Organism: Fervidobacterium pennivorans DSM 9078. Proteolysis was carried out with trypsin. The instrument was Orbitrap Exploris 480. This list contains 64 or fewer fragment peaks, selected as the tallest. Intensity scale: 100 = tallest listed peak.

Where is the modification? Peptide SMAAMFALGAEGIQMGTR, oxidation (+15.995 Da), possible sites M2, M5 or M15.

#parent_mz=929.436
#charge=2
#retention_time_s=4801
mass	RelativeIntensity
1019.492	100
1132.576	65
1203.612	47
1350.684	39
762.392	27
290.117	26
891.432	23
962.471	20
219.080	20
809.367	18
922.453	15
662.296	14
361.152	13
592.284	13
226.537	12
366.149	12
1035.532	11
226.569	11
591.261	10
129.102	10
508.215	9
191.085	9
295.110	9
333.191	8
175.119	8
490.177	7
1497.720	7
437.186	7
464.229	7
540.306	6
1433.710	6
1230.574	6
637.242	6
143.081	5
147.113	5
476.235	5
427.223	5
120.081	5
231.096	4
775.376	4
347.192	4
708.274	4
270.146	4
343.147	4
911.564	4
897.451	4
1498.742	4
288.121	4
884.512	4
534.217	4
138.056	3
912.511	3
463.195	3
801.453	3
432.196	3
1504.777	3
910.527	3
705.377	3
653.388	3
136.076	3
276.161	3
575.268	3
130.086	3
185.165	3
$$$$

b2 at 219.080, b3 at 290.117 and b4 at 361.152 can be matched with the modification on M5, but not with it on M2. What is seen for y10 at 1019.492, y11 at 1132.576 and y12 at 1203.612 fits M5 and does not fit M15. With the modification at M5, the peptide reads SMAAM[Oxidation]FALGAEGIQMGTR.

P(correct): 0.99
Fragment assignments: y10 at 1019.49 | y11 at 1132.58 | y12 at 1203.61 | y13 at 1350.68 | y7 at 762.39 | b3 at 290.12 | y8 at 891.43 | y9 at 962.47 | b2 at 219.08 | b7-CH4SO at 662.30 | b4 at 361.15 | y5 at 592.28 | int(AM[Oxidation]F) at 366.15 | b6-CH4SO at 591.26 | a2 at 191.09 | int(M[Oxidation]F) at 295.11 | y3 at 333.19 | y1 at 175.12 | b5-H2O at 490.18 | y14 at 1497.72 | int(AAM[Oxidation]F) at 437.19 | y4 at 464.23 | y14-CH4SO at 1433.71 | b6-H2O at 637.24 | int(AA) at 143.08 | imm F at 120.08 | b8-CH4SO at 775.38 | b4-H2O at 343.15 | y6 at 705.38